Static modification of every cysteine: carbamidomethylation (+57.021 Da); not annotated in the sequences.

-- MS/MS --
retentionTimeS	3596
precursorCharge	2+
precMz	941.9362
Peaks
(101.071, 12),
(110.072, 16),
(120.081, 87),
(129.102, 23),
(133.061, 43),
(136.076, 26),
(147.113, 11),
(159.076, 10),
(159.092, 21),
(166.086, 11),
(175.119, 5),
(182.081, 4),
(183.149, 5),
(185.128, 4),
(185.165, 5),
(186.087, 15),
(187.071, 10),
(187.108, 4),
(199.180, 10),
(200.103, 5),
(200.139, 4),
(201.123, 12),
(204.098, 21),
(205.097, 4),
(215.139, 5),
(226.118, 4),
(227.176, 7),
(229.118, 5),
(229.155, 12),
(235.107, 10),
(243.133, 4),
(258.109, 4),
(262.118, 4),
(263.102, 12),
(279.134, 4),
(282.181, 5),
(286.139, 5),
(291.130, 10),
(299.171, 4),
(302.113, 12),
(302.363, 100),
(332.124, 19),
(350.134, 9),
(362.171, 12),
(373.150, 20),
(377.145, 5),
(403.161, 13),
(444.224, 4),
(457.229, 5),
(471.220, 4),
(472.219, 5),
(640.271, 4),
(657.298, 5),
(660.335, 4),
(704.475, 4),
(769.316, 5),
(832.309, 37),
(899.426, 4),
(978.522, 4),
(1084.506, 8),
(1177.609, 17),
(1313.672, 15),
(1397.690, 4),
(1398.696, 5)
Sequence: WDAVNAELGQFVDFSAN (firm, 99%)
Calculated monoisotopic mass: 1881.8533 Da
Mass error: +2.4 ppm
Share of listed intensity explained: 43%
Bond coverage: 9 of 16
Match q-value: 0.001
Neutral mass: 1881.858 Da
Peptide ends: one end was not made by the enzyme
Labelled peaks: 101.071 [imm(Q)] | 120.081 [imm(F)] | 133.061 [y1+] | 159.092 [imm(W)] | 186.087 [y2-H2O+] | 187.071 [y2-NH3+] | 204.098 [y2+] | 286.139 [DAV internal] | 291.130 [y3+] | 299.171 [LGQ internal] | 302.113 [b2+] | 332.124 [DFS-H2O internal] | 350.134 [DFS internal] | 362.171 [FVD internal] | 373.150 [b3+] | 444.224 [a4+] | 472.219 [b4+] | 640.271 [b6-NH3+] | 657.298 [b6+] | 769.316 [b7-NH3+] | 899.426 [b8+] | 1084.506 [b10+]

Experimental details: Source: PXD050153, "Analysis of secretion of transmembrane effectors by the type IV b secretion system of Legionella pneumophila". Sample species: Legionella pneumophila. Enzyme: trypsin. Peptides were fragmented with HCD and the spectra were recorded on Q Exactive.